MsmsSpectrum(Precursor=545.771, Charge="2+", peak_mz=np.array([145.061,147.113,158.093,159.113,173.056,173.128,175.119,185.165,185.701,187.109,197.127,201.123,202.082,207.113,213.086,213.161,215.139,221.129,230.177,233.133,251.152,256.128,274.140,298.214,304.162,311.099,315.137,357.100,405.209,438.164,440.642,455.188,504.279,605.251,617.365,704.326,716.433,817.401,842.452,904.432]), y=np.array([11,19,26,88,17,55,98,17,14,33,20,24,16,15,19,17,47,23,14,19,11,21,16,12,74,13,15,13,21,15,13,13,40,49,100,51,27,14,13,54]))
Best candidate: SVSLVGEDER
Confidence in the match: high
Formula: C44H75N13O19; Matched intensity: 54%; Bonds covered: 6 of 9; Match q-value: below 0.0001; From protein: Probable ATP-dependent RNA helicase DDX27 (DDX27, Q96GQ7); Precursor neutral mass: 1089.527 Da
Ions assigned: y1 175.119, y2 304.162, y5 605.251, y6 704.326, y7 817.401, y8 904.432, b2 187.109, b3 274.140, y1-NH3 158.093, b3-H2O 256.128, a2 159.113, internal SL-CO 173.128, internal LV-CO 185.165, internal SL 201.123, internal LV 213.161

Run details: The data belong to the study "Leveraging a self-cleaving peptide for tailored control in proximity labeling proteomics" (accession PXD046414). The specimen is from Homo sapiens. The sample: material: cells; extract: streptavidin pull-down of biotinylated proteins. Protease used: trypsin. Spectra from Q Exactive HF. These are deconvoluted peaks, so an ion of higher charge, the precursor included, can appear at its 1+ m/z.